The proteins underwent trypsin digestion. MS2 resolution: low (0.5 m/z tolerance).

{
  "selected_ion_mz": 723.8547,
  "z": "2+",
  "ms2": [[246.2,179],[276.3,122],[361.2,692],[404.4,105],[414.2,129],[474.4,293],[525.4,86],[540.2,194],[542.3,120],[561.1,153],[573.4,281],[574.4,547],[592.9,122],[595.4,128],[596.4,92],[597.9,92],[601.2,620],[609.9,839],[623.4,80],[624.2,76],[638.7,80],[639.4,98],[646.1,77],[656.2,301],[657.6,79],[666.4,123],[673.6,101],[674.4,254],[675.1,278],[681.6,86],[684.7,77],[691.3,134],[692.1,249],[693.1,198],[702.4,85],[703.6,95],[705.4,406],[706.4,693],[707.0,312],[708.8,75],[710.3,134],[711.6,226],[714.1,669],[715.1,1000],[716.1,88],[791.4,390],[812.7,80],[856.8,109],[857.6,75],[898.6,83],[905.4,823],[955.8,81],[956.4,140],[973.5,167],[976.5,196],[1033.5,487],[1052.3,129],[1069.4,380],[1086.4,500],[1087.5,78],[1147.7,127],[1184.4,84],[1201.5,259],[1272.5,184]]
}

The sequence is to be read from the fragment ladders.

The precursor m/z of 723.8547 at charge 2+ translates to a neutral mass of 1445.695 Da.

y series, reading in from the C-terminus, initial value water plus a proton (19.018):
y2 246.2: +227.2 = perhaps A + R, or K/Q + V, or L/I + N (order unknown)
y3 361.2: +115.0 = D
y5 573.4: +212.2 = perhaps D + P, or L/I + V (order unknown)
y7 791.4: +218.0 = perhaps A + F, or A + M(+15.99), or C + D, or M + S (order unknown)
y8 905.4: +114.0 = N
y9 976.5: +71.1 = A
y10 1033.5: +57.0 = G
y11 1147.7: +114.2 = N
Remaining mass between the last y ion and MH+: 299.0 = perhaps L/I + W (order unknown)

b ions in order from the N-terminus, measured from a proton (1.007):
b? 414.2: +413.2 = a stretch of undetermined residues
b? 542.3: +128.1 = perhaps K/Q, or A + G (order unknown)
b? 656.2: +113.9 = N
b? 973.5: +317.3 = perhaps M + W (order unknown)
b? 1086.4: +112.9 = L/I
b? 1201.5: +115.1 = D
b? 1272.5: +71.0 = A
From the last b ion to the whole peptide (MH+, less water): 156.2 = R

b 973.5 plus y 573.4 differs from the neutral mass plus two protons by 99.2 = V

Sequence with mass gaps: (299.0 Da)NGAN(218.0 Da)VLDAR. L = Leu or Ile.

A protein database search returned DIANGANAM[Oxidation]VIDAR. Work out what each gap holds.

299.0 Da is DIA, whose residues add up to 299.148.
218.0 Da is AM[Oxidation], whose residues add up to 218.073.
Total: 1445.693 Da calculated, 1445.695 Da from the precursor.

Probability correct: 99%
Peak labels:
246.2	y2
361.2	y3
414.2	b4
542.3	b6
573.4	y5
574.4	y11^2
609.9	y12^2
656.2	b7
657.6	y13-H2O^2
666.4	y13^2
702.4	y6-H2O
710.3	b8-NH3
715.1	parent-H2O^2
791.4	y7
905.4	y8
956.4	b10-NH3
973.5	b10
976.5	y9
1033.5	y10
1086.4	b11
1087.5	b11 13C
1147.7	y11
1184.4	b12-NH3
1201.5	b12
1272.5	b13